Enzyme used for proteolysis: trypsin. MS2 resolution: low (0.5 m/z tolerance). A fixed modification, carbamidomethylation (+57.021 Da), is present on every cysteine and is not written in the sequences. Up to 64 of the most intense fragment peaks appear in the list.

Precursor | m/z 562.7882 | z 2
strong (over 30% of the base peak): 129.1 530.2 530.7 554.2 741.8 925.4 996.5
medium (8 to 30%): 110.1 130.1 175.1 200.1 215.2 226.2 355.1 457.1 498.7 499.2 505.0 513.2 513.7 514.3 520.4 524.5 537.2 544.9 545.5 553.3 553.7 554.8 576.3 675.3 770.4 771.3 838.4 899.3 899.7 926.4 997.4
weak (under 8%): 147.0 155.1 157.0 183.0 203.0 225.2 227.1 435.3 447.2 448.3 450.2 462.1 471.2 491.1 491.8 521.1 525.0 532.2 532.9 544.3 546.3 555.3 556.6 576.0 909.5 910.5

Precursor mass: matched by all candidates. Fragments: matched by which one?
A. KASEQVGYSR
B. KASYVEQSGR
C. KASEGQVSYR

Choice B, KASYVEQSGR. Matched b and y ions stand at 8 for A, 10 for B and 8 for C.

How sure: 99%
Peak labels: {"y8": 925.4, "y9": 996.5, "precursor-H2O++": 554.2, "y2-NH3": 215.2, "y1": 175.1, "y9 13C": 997.4, "y8 13C": 926.4, "y6": 675.3, "y5": 576.3, "b2": 200.1, "y9++": 498.7, "y7": 838.4, "y4": 447.2, "b4": 450.2, "y1-H2O": 157.0, "b5-NH3": 532.2, "b2-NH3": 183.0}